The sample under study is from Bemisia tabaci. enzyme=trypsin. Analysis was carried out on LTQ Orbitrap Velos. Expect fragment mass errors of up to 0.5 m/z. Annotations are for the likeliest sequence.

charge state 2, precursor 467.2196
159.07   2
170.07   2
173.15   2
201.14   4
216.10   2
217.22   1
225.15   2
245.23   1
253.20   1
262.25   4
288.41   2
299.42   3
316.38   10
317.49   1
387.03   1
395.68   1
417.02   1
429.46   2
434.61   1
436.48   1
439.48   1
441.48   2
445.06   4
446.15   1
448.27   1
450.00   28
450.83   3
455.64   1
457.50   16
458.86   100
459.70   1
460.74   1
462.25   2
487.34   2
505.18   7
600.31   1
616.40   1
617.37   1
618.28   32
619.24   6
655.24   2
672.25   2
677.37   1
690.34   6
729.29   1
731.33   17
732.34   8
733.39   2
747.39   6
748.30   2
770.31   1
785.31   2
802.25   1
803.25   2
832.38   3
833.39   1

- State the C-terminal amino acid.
  K (lysine).

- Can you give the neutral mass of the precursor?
  932.425 Da, obtained as 2 × (m/z − 1.00728).

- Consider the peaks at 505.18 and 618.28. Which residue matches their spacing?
  Gap: 113.10 | Match: leucine or isoleucine (L/I) | Residue mass: 113.08

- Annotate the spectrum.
  - y2, 262.25
- y4, 505.18
- y5, 618.28
- y6, 747.39
- b2, 316.38
- b5, 672.25
- b5-17, 655.24
- y5 M+1, 619.24
- y6 M+1, 748.30

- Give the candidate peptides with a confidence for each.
  WELNEDK 95%